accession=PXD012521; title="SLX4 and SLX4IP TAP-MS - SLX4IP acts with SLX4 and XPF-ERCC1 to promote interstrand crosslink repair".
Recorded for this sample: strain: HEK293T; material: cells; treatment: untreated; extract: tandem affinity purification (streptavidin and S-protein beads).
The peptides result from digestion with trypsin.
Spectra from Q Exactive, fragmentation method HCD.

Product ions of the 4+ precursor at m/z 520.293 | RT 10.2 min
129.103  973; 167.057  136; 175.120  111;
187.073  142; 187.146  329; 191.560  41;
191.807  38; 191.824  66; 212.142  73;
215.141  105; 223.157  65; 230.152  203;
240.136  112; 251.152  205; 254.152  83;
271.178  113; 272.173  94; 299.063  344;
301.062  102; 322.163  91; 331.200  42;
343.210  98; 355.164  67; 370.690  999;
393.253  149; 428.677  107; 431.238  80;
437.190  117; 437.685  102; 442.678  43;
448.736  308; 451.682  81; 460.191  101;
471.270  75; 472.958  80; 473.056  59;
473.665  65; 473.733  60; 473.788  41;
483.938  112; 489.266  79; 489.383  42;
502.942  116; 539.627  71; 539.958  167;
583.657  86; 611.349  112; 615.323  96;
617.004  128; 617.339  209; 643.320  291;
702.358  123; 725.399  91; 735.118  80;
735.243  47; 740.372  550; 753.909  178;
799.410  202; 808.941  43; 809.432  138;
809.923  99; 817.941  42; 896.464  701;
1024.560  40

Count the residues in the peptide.
It has 20 residues.

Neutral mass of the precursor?
The calculation (m/z − 1.00728) × 4 returns 2077.143 Da.

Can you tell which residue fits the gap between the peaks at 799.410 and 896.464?
With a residue mass of 97.053, proline (P) matches the gap of 97.054.

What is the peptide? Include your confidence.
{"TKTLQGPAEKKPPSGSQAPR": "almost certain, 99%"}

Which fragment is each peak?
175.120 → y1
212.142 → b2-H2O
230.152 → b2
272.173 → y2
331.200 → b3
343.210 → y3
355.164 → int. GPAE
448.736 → y9++
471.270 → y4
483.938 → y14+++
502.942 → y15+++
611.349 → b6-H2O
615.323 → y6
617.004 → y18+++
617.339 → y18+++ isotope
702.358 → y7
725.399 → y14++
753.909 → y15++
799.410 → y8
808.941 → y16-H2O++
809.432 → y16-NH3++
817.941 → y16++
896.464 → y9
1024.560 → y10

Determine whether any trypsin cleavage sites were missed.
2, C-terminal to K2 and K10.

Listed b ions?
b2 and b3.

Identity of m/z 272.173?
Identity of m/z 272.173: y2 - the last 2 residues (PR), charge 1+.

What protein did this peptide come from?
Structure-specific endonuclease subunit SLX4 (SLX4, Q8IY92), residues 100 to 119.